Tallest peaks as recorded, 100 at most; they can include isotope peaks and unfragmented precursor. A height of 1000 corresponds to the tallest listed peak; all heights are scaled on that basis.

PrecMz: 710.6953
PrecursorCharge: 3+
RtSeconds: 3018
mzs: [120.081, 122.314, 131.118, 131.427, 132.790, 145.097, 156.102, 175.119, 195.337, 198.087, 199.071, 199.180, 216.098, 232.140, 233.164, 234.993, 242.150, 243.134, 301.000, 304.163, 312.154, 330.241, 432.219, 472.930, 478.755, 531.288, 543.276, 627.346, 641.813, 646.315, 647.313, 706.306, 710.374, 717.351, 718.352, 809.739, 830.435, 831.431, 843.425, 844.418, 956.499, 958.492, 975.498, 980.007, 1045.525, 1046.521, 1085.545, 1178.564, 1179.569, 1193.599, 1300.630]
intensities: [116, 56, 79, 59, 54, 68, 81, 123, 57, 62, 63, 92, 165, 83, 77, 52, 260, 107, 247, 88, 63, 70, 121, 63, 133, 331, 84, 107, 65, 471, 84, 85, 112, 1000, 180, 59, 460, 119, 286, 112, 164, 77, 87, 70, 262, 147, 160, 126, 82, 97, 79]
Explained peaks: 175.12 (y1 +R) | 304.16 (y2 +E) | 432.22 (y3 +Q) | 531.29 (y4 +V) | 646.32 (y5 +D) | 717.35 (y6 +A) | 830.44 (y7 +L) | 958.49 (y8 +Q) | 1045.53 (y9 +S) | 242.15 (b2 +LQ) | 627.35 (b5 +AQK[Carboxymethyl]) | 843.43 (b7 +TD) | 956.50 (b8 +L) | 478.76 (b8²⁺) | 1085.55 (b9 +E) | 543.28 (b9²⁺) | 1300.63 (b11 +SQ) | 641.81 (b11-H2O²⁺) | 198.09 (SQ-H2O internal) | 216.10 (SQ internal) | 243.13 (LE internal) | 647.31 (y5 M+1) | 718.35 (y6 M+1) | 831.43 (y7 M+1) | 1046.52 (y9 M+1)
Best hit: LQAQK[Carboxymethyl]TDLESQLADVQER
Est. probability: 0.70

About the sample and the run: Source species: Frankliniella sp. BIOUG14947-G11. Conditions of this sample: material: whole insect; extract: anti-lactyllysine immunoaffinity enrichment. enzyme=trypsin. Spectra were acquired by HCD fragmentation; the instrument was Q Exactive HF.